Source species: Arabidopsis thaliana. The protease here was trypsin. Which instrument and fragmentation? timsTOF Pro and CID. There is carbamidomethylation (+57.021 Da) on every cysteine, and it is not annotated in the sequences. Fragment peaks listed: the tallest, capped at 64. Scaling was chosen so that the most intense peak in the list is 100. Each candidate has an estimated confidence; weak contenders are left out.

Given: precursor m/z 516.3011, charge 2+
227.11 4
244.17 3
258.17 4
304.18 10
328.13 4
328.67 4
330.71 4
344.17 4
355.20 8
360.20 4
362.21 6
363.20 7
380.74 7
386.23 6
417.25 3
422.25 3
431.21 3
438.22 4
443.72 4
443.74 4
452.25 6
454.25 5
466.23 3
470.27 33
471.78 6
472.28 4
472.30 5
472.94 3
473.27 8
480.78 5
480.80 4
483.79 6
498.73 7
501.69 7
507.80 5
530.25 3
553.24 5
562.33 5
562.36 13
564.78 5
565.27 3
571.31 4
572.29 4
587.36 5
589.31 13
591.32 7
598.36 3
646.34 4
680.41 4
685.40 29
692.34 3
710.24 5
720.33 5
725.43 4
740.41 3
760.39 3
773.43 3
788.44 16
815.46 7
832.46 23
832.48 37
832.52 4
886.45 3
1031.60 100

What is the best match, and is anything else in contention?
AKFSKPEPK [0.99]

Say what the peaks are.
244.17  y2
470.27  y4
598.36  y5
685.40  y6
832.46  y7
480.78  y8(2+)
562.33  b5
788.44  b7
355.20  y3-H2O
452.25  y4-H2O
471.78  y8-H2O(2+)
472.28  y8-NH3(2+)
1031.60  precursor
363.20  int KFS

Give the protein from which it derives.
PHD finger protein ALFIN-LIKE 4 (AL4, O81488), residues 171 to 179 (not unique: other genes encoding it, 1).